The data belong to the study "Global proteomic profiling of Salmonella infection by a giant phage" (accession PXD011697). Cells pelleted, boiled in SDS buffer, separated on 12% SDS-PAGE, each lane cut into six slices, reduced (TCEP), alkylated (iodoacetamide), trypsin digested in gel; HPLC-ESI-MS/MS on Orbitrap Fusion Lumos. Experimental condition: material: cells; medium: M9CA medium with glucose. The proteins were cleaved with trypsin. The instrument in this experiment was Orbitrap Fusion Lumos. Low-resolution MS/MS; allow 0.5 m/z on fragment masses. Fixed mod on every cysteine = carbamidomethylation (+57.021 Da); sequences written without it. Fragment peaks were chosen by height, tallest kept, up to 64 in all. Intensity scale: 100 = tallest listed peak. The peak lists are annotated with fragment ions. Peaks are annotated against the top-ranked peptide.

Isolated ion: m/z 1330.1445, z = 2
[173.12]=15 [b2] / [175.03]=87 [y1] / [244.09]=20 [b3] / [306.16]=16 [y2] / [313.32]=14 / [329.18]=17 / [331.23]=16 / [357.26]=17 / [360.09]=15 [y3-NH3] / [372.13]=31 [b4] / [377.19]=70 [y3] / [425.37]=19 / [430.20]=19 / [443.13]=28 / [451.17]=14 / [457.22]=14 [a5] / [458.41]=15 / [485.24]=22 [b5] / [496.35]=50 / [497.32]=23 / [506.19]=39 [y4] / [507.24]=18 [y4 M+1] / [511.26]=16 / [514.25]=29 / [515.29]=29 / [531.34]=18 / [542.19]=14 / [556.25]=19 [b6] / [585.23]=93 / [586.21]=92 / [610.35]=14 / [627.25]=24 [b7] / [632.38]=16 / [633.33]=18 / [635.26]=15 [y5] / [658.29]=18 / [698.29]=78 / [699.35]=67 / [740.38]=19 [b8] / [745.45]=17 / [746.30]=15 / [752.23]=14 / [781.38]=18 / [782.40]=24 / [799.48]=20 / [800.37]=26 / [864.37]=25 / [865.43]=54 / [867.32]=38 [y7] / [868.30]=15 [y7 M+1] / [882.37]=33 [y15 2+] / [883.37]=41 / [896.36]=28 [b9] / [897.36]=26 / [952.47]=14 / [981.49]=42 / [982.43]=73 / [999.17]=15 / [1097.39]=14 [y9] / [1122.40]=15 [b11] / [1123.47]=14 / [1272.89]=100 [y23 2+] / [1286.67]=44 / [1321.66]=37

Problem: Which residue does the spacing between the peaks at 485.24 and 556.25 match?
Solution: gap=71.01; residue=alanine (A); residue mass=71.04

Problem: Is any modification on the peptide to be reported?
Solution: No, nothing to report.

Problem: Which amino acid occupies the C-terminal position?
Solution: R, arginine.

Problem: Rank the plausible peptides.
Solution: DGAQLAALRPEIAQQTETMEEAMR (very high, 99%)

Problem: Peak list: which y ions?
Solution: y1, y2, y3, y4, y5, y7, y9, y15 and y23.